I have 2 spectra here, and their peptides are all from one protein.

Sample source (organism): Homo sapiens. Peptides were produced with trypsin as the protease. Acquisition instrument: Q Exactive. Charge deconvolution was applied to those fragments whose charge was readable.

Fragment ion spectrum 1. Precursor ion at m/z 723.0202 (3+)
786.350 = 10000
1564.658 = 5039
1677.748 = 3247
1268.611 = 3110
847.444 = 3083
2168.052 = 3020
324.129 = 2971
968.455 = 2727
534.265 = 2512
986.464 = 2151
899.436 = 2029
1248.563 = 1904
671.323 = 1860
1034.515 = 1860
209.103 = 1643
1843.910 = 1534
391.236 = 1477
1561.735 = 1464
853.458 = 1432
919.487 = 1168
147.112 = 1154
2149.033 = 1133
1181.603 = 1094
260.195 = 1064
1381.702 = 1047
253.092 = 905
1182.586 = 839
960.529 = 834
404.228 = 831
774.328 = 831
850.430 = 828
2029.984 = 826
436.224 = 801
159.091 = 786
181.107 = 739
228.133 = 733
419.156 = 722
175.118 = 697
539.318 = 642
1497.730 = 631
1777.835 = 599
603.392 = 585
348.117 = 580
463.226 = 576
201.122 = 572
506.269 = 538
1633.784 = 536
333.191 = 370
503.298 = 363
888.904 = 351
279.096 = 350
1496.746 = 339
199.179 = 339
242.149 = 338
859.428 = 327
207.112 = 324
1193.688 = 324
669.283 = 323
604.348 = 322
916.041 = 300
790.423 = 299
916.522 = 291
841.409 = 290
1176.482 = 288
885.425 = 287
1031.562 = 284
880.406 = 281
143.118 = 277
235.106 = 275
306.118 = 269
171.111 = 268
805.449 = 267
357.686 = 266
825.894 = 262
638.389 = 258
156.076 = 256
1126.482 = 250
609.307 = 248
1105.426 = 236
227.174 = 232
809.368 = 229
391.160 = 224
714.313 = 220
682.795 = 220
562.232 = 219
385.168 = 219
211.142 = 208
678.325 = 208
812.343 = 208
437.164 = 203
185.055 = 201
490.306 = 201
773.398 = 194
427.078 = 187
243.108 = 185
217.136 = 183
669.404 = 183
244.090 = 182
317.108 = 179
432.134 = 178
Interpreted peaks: 147.112: y1 +K; 260.195: y2 +L; 391.236: y3 +M; 490.306: y4 +V; 603.392: y5 +L; 805.449: y7 +SD; 919.487: y8 +N; 1034.515: y9 +D; 1268.611: y11 +SF; 1381.702: y12 +L; 1633.784: y14 +HD; 1843.910: y16 +PL; 2029.984: y18 +AD; 209.103: b2 +HA; 324.129: b3 +D; 534.265: b5 +PL; 671.323: b6 +H; 786.350: b7 +D; 899.436: b8 +L; 986.464: b9 +S; 1248.563: b11 +FD; 1564.658: b14 +NSD; 1677.748: b15 +L; 888.904: b16++ +V; 306.118: b3-H2O; 968.455: b9-H2O; 774.328: b14-NH3++; 880.406: b16-NH3++; 181.107: a2; 506.269: a5; 201.122: int LS; 207.112: int SF-CO; 211.142: int PL; 235.106: int SF; 253.092: int HD; 317.108: int DNS; 432.134: int DNSD; 463.226: int DPLH
Candidate sequences: {"HADPLHDLSFDNSDLVMLK": "99%"}

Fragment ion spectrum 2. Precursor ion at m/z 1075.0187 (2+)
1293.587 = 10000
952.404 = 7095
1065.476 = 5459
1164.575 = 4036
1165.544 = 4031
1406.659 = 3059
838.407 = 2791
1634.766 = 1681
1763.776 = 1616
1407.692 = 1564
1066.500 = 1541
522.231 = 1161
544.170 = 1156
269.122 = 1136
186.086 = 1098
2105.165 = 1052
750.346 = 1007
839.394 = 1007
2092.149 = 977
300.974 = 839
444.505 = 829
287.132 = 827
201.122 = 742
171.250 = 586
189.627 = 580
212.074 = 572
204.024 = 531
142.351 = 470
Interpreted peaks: 522.231: y4; 750.346: y6 +ID; 952.404: y8 +SD; 1065.476: y9 +L; 1164.575: y10 +V; 1293.587: y11 +E; 1406.659: y12 +L; 1634.766: y14 +DL; 186.086: b2 +GQ; 287.132: b3 +T; 269.122: b3-H2O; 838.407: b8-H2O; 839.394: b8-NH3; 1066.500: p-NH3++; 201.122: int TV
Candidate sequences: {"GQTVEDLLEVLSDIDEMSR": "99%"}

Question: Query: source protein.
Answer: Integrator complex subunit 1 (INTS1, Q8N201).